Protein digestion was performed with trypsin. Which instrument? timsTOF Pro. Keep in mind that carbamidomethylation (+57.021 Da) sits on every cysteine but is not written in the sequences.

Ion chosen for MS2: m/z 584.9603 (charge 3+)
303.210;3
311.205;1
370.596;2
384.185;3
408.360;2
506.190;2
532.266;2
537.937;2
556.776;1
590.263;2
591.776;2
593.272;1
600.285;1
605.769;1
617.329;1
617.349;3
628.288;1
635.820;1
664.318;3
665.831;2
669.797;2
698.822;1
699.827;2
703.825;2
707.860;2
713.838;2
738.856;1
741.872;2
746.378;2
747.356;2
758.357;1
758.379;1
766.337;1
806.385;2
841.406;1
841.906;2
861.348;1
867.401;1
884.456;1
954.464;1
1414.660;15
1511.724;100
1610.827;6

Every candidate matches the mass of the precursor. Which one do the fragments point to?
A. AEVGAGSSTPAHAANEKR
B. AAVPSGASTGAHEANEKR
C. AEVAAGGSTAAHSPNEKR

Select B (AAVPSGASTGAHEANEKR). Matched ions (b and y): 3 for A, 11 for B and 2 for C.

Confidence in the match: very high, 99%
Labelled peaks: 1511.724 y15 | 1414.660 y14 | 303.210 y2 | 664.318 y13++ | 841.906 y17++ iso1 | 591.776 y11-NH3++ | 747.356 y15-H2O++ | 746.378 y6 | 556.776 y10++ | 841.406 y17++ | 600.285 y11++ | 698.822 y14-H2O++ | 635.820 y12++ | 617.329 y5 | 954.464 y8